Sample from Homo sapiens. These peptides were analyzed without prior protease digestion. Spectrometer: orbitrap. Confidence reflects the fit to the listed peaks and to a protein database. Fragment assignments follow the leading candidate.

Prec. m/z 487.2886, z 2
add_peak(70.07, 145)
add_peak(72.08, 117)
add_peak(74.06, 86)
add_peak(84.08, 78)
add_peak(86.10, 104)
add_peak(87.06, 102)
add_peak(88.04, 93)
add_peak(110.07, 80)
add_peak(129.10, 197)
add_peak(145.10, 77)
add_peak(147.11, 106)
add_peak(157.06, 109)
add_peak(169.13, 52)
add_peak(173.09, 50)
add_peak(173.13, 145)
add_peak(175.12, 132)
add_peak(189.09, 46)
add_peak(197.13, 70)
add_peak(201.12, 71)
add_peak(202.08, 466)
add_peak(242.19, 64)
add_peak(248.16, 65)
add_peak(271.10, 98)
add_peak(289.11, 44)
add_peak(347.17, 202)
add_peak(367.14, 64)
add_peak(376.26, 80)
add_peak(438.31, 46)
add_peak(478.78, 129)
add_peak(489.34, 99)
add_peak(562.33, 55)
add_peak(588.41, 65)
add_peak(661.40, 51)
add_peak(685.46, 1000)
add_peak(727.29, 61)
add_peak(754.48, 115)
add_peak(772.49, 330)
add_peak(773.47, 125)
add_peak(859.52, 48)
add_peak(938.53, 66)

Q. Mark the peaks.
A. y1+ +K at 147.11, y2+ +T at 248.16, y3+ +K at 376.26, y4+ +L at 489.34, y5+ +V at 588.41, y6+ +P at 685.46, y7+ +S at 772.49, y8+ +S at 859.52, b2+ +NS at 202.08, b3+ +S at 289.11, y1-H2O+ at 129.10, y7-H2O+ at 754.48, b3-H2O+ at 271.10, a1+ at 87.06, p-NH3++ at 478.78, internal-PV-CO at 169.13, internal-PV at 197.13, internal-LK at 242.19, internal-PVLK at 438.31, Imm-P at 70.07, Imm-V at 72.08, Imm-T at 74.06, Imm-K-NH3 at 84.08, Imm-L/I at 86.10

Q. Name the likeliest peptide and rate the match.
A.
* NSSPVLKTK - 99%

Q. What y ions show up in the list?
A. y1, y2, y3, y4, y5, y6, y7 and y8.

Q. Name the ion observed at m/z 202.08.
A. The ion observed at m/z 202.08 is b2+. It represents the first 2 residues (NS), charge 1+.

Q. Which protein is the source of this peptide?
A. Separin (ESPL1, Q14674), residues 1124 to 1132.

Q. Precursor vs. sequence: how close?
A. That is an error of +2.3 ppm, since the calculated m/z is 487.2875.